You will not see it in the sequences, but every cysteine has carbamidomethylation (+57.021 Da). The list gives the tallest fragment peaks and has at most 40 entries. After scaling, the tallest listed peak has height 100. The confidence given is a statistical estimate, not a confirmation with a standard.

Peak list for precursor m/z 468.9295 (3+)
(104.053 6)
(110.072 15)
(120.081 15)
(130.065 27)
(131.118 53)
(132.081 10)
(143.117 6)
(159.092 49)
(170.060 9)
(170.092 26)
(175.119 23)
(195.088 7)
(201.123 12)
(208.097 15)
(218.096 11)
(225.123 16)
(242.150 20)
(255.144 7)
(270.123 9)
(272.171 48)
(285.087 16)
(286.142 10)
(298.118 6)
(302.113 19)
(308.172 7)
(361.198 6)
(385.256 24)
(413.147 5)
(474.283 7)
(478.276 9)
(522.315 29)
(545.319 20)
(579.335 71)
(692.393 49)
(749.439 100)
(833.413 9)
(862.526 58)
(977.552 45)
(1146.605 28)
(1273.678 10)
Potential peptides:
* LQWDLGLGHLPR 99%
Modifications: none; Elemental formula: C65H101N19O16; Error: -0.5 ppm; Share of listed intensity explained: 64%; Cleavages seen: 9 of 11; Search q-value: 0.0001
Peaks accounted for: 175.119 is y1 +R, 272.171 is y2 +P, 385.256 is y3 +L, 522.315 is y4 +H, 579.335 is y5 +G, 749.439 is y7 +GL, 862.526 is y8 +L, 977.552 is y9 +D, 242.150 is b2 +LQ, 255.144 is y2-NH3, 1146.605 is y10-NH3, 1273.678 is y11-H2O, 225.123 is b2-NH3, 195.088 is internal GH, 286.142 is internal DLG, 302.113 is internal WD, 308.172 is internal LGH, 110.072 is immonium H, 159.092 is immonium W

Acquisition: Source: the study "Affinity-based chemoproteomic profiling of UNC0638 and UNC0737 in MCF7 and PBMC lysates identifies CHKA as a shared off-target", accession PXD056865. The sample material stems from Homo sapiens. Experimental condition: strain: MCF7; material: whole cell lysate; extract: affinity pull-down on immobilised UNC0965 (biotinylated UNC0638). Proteins were subjected to digestion with trypsin. The instrument was Q Exactive. The peak lists were processed by MaxQuant, which moves fragments of known charge to their 1+ m/z.